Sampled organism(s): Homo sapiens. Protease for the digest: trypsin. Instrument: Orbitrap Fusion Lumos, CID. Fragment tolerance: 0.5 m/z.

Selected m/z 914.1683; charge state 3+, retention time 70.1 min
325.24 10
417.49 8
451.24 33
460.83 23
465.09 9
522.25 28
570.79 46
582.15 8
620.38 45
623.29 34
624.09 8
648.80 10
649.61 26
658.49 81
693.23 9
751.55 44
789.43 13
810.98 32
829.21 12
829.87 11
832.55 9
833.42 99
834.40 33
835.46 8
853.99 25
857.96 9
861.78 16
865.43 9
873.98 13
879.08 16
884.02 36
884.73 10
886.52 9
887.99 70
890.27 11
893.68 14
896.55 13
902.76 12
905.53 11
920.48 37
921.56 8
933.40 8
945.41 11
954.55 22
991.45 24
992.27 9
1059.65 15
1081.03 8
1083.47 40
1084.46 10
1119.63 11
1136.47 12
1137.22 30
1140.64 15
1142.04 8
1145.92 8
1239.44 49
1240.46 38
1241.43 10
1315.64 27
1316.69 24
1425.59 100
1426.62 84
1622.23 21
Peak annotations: y5²⁺ = 417.49, y1 = 451.24, y6²⁺ or b6²⁺ = 460.83, y2 = 522.25, b8²⁺ = 570.79, b9²⁺ = 620.38, y3 = 623.29, b10²⁺ = 648.80, y10²⁺ = 658.49, y12²⁺ = 751.55, b5 = 789.43, y14²⁺ = 829.21, y5 = 833.42, y5 M+1 = 834.40, y6 = 920.48, y6 M+1 = 921.56, b16-H2O²⁺ = 945.41, b16²⁺ = 954.55, y7 = 991.45, y7 M+1 = 992.27, b18²⁺ = 1059.65, b7 = 1083.47, b7 M+1 = 1084.46, y8 = 1119.63, b20-H2O²⁺ = 1136.47, b20²⁺ = 1145.92, b9 = 1239.44, b9 M+1 = 1240.46, y10 = 1315.64, y10 M+1 = 1316.69, b11 = 1425.59, b11 M+1 = 1426.62
Candidate peptides:
1) [TMTpro]-VAAENMYGVGEPVQASPITAK[TMTpro] | 0.99
Mods: a TMTpro tag on the N-terminus and a TMTpro tag on K21; Chemical formula: C109[13C]14H200N26[15N]4O37S; Theoretical neutral mass: 2739.4762 Da; Intensity explained: 67%; Protein match: Titin (TTN, Q8WZ42); Residues: 14784-14804; Residues whose order the peaks leave open: V1-N5, M6-Y7, P12-V13, P17-I18